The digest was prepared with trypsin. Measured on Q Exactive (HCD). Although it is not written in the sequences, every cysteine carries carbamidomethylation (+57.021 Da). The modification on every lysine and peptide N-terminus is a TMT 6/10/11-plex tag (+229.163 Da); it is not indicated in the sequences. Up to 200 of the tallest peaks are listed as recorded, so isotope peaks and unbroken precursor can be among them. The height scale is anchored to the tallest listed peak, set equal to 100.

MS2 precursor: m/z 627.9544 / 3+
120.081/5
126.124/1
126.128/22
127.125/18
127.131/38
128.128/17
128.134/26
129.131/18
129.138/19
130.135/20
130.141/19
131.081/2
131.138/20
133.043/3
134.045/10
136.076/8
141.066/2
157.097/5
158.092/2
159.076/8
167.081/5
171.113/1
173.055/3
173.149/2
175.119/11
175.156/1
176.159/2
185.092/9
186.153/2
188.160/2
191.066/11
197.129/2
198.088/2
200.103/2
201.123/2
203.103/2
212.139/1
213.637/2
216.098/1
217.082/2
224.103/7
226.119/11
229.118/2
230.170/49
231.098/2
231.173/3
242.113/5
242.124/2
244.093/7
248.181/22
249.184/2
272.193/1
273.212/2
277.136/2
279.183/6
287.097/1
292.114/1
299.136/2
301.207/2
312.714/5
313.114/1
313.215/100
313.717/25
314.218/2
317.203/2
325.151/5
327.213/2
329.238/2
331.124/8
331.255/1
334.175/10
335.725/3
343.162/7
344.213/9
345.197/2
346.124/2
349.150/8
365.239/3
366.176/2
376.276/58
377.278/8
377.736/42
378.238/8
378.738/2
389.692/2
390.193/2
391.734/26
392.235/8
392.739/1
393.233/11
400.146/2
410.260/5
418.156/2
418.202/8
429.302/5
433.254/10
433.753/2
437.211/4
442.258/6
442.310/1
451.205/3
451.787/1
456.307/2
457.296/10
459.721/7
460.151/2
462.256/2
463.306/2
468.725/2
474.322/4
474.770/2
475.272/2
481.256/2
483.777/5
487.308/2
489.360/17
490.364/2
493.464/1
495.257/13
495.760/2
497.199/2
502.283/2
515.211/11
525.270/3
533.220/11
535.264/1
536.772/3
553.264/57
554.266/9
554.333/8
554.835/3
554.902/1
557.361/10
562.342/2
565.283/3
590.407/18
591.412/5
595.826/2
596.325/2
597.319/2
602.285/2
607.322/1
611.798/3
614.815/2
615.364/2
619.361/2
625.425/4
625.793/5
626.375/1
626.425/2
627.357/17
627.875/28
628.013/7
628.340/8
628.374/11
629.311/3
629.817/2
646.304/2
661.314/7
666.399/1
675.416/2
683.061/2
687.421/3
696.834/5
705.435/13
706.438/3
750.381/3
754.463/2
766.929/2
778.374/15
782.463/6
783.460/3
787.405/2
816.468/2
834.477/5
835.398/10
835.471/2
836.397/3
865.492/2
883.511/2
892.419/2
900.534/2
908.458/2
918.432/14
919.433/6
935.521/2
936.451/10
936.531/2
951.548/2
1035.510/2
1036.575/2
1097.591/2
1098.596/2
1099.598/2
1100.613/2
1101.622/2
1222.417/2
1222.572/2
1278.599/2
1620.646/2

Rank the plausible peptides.
YCPQGTVADGAPSGTGD
How sure: 99%

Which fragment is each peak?
y1 +D	134.045
y2 +G	191.066
y3 +T	292.114
y6 +PSG	533.220
b1 +Y	393.233
b2 +C	553.264
b4 +PQ	778.374
b5 +G	835.398
b6 +T	936.451
b7 +V	1035.510
b10 +ADG	1278.599
y2-H2O	173.055
y4-H2O	331.124
y5-H2O	418.156
y6-H2O	515.211
b6-H2O	918.432
a1	365.239
a2	525.270
a4	750.381
int(GTG-H2O)	198.088
int(GTG)	216.098
int(PSG-H2O)	224.103
int(GAP)	226.119
int(PSG)	242.113
int(ADG)	244.093
int(VADG)	343.162
imm(C(cam))	133.043
imm(Y)	136.076
cleaved tag	230.170
reporter	126.124
reporter	126.128
reporter	127.125
reporter	127.131
reporter	128.128
reporter	128.134
reporter	129.131
reporter	129.138
reporter	130.135
reporter	130.141
reporter	131.138
cleaved tag isotope	231.173
b2 isotope	554.266
b5 isotope	836.397
b6-H2O isotope	919.433

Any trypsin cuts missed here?
Missed sites: 0.

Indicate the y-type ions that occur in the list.
y1, y2, y3 and y6.